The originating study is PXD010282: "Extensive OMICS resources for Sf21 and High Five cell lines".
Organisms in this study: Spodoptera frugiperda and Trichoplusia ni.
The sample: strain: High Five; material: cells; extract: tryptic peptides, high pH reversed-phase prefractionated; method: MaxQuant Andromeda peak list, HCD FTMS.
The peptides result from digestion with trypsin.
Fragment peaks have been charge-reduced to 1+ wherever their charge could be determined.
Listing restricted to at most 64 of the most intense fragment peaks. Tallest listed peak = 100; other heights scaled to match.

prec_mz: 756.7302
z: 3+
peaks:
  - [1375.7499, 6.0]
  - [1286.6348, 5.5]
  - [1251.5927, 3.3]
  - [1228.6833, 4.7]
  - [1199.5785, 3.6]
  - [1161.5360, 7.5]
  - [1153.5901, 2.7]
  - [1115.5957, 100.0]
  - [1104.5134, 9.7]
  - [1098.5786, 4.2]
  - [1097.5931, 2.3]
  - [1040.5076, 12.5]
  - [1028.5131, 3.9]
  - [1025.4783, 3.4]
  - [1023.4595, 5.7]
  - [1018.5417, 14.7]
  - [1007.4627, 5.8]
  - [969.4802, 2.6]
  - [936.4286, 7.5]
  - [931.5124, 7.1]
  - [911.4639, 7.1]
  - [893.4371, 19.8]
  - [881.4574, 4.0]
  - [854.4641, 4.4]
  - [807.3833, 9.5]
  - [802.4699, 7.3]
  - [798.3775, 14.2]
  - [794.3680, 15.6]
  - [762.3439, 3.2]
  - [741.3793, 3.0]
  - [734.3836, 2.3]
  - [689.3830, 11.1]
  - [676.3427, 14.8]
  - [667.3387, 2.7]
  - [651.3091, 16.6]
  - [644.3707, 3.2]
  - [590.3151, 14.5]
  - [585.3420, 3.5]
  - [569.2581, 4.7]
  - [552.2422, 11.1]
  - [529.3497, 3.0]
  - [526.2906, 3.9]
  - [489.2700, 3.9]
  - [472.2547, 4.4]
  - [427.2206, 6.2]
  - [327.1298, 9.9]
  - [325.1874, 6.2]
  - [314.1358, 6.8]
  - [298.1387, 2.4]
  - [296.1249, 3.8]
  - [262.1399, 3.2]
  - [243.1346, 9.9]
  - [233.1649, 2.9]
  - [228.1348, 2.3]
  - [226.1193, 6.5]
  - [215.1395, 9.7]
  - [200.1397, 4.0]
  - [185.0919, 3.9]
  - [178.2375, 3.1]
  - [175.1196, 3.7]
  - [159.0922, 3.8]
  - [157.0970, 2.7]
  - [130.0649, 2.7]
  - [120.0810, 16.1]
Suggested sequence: IEPNDPQVFIPSEIVTNIDK 99%
Modified residues: none
Chemical formula: C102H162N24O34
Monoisotopic mass: 2267.1685 Da
Precursor error: +0.1 ppm
Peak labels: 120.0810 is Imm-F, 157.0970 is int. PS-CO, 185.0919 is int. PS, 200.1397 is int. QV-CO, 215.1395 is a2, 226.1193 is int. PQ, 228.1348 is int. QV, 243.1346 is b2, 262.1399 is y2, 296.1249 is int. PSE-H2O, 314.1358 is int. PSE, 325.1874 is int. PQV, 327.1298 is int. PND, 427.2206 is int. IPSE, 472.2547 is int. PQVF, 489.2700 is y4, 526.2906 is int. PSEIV, 552.2422 is int. PNDPQ, 569.2581 is b5, 585.3420 is int. PQVFI, 590.3151 is y5, 651.3091 is int. PNDPQV, 689.3830 is y6, 794.3680 is b7, 802.4699 is y7, 893.4371 is b8, 931.5124 is y8, 1018.5417 is y9, 1040.5076 is b9, 1097.5931 is y10-H2O, 1098.5786 is y10-NH3, 1115.5957 is y10, 1153.5901 is b10, 1228.6833 is y11, 1375.7499 is y12